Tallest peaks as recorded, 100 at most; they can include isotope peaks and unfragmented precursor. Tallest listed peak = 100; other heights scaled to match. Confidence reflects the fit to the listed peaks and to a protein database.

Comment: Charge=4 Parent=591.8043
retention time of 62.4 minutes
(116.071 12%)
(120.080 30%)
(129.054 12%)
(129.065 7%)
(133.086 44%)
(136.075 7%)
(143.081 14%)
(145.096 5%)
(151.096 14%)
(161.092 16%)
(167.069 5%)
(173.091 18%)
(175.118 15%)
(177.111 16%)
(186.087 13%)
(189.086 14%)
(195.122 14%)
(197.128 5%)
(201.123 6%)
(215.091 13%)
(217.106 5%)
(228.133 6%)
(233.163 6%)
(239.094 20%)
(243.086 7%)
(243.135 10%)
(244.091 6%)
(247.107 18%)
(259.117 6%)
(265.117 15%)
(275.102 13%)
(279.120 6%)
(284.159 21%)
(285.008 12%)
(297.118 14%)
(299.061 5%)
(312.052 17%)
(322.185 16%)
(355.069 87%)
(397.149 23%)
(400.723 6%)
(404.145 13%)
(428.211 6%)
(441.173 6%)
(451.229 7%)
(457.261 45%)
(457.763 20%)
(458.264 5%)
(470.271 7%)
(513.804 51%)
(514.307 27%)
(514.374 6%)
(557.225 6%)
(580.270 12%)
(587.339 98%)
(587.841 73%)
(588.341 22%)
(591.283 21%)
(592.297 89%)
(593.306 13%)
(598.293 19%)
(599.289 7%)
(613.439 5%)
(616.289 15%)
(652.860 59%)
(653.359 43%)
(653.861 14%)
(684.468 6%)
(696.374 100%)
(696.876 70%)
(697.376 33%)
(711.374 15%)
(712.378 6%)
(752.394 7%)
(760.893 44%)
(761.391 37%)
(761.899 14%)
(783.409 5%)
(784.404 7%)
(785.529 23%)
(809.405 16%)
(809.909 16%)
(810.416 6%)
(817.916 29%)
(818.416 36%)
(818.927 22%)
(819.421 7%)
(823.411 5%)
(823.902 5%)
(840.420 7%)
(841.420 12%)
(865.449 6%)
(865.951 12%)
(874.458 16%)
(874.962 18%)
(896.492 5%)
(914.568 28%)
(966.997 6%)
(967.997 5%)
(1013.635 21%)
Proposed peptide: STLEGQLNESMFLLSSRPTPR as its M+1 isotope
Reliability: probable, 90%
Modified residues: none; Share of listed intensity explained: 57%; Backbone bonds with an ion: 13 of 20; Taxon: Homo sapiens; Residues whose order the peaks leave open: S1-T2, L3-E4, G5-Q6, S15-R17, P18-P20
Identified fragments: immonium F at 120.080; a2 at 161.092; y1 at 175.118; internal-GQ at 186.087; b2 at 189.086; internal-LS at 201.123; internal-LN at 228.133; internal-LE at 243.135; internal-NE at 244.091; b3-H2O at 284.159; y7^2+ at 400.723; internal-LEGQ at 428.211; y8^2+ at 457.261; y8^2+ M+1 at 457.763; y8^2+ M+2 at 458.264; y4 at 470.271; y9^2+ at 513.804; y9^2+ M+1 at 514.307; y10^2+ at 587.339; y10^2+ M+1 at 587.841; y10^2+ M+2 at 588.341; b6 at 616.289; y11^2+ at 652.860; y11^2+ M+1 at 653.359; y11^2+ M+2 at 653.861; y12^2+ at 696.374; y12^2+ M+1 at 696.876; y12^2+ M+2 at 697.376; y13^2+ at 760.893; y13^2+ M+1 at 761.391; y13^2+ M+2 at 761.899; y7-NH3 at 783.409; y14-NH3^2+ at 809.405; y14-NH3^2+ M+1 at 809.909; y14-NH3^2+ M+2 at 810.416; y14^2+ at 817.916; y14^2+ M+1 at 818.416; y15-H2O^2+ at 865.449; y15-NH3^2+ at 865.951; y15^2+ at 874.458; y15^2+ M+1 at 874.962; y8-NH3 at 896.492; y17^2+ at 966.997

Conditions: Species sampled: Homo sapiens. Proteolysis was carried out with trypsin. Acquired with HCD fragmentation.